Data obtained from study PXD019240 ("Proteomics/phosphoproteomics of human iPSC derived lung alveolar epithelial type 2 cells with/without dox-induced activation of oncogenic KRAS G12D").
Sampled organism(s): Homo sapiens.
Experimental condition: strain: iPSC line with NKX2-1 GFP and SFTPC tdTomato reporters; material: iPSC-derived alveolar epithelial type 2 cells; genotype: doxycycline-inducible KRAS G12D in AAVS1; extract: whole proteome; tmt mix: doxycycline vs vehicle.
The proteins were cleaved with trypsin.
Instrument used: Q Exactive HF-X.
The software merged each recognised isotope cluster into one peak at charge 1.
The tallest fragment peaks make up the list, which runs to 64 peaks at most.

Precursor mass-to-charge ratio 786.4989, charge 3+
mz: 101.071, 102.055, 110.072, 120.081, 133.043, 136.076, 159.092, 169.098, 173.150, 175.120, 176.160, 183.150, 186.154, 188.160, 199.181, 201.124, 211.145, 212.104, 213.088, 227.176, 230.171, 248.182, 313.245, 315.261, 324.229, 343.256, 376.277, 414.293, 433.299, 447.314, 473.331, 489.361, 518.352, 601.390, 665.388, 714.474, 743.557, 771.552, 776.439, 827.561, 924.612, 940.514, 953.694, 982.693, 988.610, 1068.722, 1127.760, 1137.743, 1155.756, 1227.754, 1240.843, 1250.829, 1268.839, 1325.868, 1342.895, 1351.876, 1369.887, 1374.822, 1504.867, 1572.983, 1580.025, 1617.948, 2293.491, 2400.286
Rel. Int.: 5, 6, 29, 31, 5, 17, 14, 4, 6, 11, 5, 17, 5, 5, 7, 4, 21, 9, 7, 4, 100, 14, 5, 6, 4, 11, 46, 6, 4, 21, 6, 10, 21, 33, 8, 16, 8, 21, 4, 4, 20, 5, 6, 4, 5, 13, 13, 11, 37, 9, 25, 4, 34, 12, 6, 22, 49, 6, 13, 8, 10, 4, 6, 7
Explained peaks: 376.277 y1+; 447.314 y2+; 518.352 y3+; 665.388 y4+; 988.610 y7+; 343.256 b1+; 414.293 b2+; 771.552 b3+; 1068.722 b6+; 1155.756 b7+; 1268.839 b8+; 1369.887 b9+; 1580.025 b11+; 601.390 y4-CH4SO+; 714.474 y5-CH4SO+; 827.561 y6-CH4SO+; 924.612 y7-CH4SO+; 1137.743 b7-H2O+; 1250.829 b8-H2O+; 1351.876 b9-H2O+; 315.261 a1+; 743.557 a3+; 1127.760 a7+; 1240.843 a8+; 324.229 internal PLI; 230.171 intact tag
Top hit: [TMT6plex]-LAK[TMT6plex]PLSSLTPLIM[Oxidation]AAK[TMT6plex] (99%)
PTMs: a TMT 6/10/11-plex tag on the N-terminus, a TMT 6/10/11-plex tag on K3, oxidation on M13 and a TMT 6/10/11-plex tag on K16
Elemental formula: C100[13C]12H196N21[15N]3O27S
Monoisotopic mass: 2356.4736 Da
Backbone bonds with an ion: 12 of 15
Protein match: Serine/threonine-protein kinase PAK 2 (PAK2, Q13177)
Protein positions: 502-517
Measured neutral mass: 2356.475 Da